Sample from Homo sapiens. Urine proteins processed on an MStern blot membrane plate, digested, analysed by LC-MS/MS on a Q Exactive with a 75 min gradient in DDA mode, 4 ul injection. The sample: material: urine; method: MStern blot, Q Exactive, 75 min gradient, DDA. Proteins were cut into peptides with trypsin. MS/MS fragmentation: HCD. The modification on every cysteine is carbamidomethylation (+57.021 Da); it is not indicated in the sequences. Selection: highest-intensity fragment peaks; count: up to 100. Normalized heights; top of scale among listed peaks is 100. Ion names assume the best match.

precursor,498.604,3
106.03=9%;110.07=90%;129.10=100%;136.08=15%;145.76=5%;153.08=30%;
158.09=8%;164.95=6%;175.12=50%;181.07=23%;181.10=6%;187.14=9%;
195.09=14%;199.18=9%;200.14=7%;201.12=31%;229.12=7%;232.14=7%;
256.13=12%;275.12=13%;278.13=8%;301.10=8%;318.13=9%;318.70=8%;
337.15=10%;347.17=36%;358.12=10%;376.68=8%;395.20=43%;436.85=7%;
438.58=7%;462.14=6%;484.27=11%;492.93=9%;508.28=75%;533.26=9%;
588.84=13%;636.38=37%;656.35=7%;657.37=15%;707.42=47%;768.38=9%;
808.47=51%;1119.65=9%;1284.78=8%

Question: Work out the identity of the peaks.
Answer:
imm(H) 110.07
y4 508.28
y7 808.47
y1 175.12
y6 707.42
y3 395.20
y5 636.38
a1 153.08
b1 181.07
imm(Y) 136.08
y12^2 657.37
internal-HG 195.09
y11^2 588.84
internal-GPT 256.13
y10 1119.65
b2 318.13
p-NH3^3 492.93
b5-H2O^2 278.13
y5^2 318.70
y1-NH3 158.09
y12^3 438.58
internal-AK 200.14
y2 232.14

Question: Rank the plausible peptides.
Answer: [Carbamyl]-HHGPTITAKLYGR, firm, 99%